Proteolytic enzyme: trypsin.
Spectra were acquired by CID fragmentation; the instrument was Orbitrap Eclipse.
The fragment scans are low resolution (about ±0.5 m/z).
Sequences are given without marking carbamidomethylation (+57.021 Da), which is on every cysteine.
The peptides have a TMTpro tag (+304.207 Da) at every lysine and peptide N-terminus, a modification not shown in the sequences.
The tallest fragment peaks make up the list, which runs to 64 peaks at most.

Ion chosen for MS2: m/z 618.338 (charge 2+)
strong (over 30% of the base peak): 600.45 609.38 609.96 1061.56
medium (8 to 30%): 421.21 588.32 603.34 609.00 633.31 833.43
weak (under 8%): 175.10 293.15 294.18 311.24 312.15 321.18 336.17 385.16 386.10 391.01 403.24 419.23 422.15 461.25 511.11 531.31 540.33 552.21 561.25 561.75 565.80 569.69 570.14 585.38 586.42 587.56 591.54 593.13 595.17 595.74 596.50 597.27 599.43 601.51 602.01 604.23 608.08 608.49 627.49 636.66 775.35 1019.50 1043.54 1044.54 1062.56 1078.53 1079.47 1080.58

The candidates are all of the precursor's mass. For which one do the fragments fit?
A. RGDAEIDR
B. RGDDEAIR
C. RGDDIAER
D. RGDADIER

(A)
Series b and y, matched ions: 9 for A, 7 for B, 7 for C and 7 for D.

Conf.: fairly confident, 95%
Annotated peaks:
mz,ion
175.10,y1
403.24,y3
461.25,b1
585.38,y5-H2O
603.34,y5
604.23,y5+i
609.38,p-H2O²⁺
633.31,b3
775.35,y7
833.43,b5
1043.54,b7-H2O
1061.56,b7
1062.56,b7+i